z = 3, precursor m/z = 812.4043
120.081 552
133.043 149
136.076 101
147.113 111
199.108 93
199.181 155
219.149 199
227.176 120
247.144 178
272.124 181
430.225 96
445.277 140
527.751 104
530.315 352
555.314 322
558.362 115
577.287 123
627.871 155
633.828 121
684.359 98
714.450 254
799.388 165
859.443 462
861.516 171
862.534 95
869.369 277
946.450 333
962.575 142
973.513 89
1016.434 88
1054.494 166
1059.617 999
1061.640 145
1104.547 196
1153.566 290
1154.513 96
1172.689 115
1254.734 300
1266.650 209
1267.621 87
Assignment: FVYEGSADFSC[Carbamidomethyl]LPTFGVIVAQK (very high)
Modified residues: carbamidomethylation on C11
Chemical formula: C113H167N25O33S
Mass error: +1.3 ppm
Backbone bonds with an ion: 11 of 21
Taxon: Mus musculus
Observed mass: 2434.191 Da
Residues whose order the peaks leave open: F1-V2, Y3-D8, S10-C11, G16-V17, V19-Q21
Explained peaks:
147.113: y1
445.277: y4
558.362: y5
714.450: y7
861.516: y8
962.575: y9
1059.617: y10
530.315: y10++
1172.689: y11
247.144: b2
869.369: b8
1016.434: b9
219.149: a2
199.108: internal PT
120.081: imm F
133.043: imm C(cam)
136.076: imm Y

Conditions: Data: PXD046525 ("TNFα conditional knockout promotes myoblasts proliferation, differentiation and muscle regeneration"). This one is from Mus musculus. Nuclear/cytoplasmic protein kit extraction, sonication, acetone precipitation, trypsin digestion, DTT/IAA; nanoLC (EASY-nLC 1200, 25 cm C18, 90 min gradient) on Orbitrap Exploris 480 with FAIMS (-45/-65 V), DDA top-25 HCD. Sample details: material: primary myoblasts; genotype: floxed control (Tnf flox); time: 2 days differentiation; extract: nuclear protein fraction. Enzyme used for proteolysis: trypsin. The instrument was Orbitrap Exploris 480, and the fragmentation method was HCD.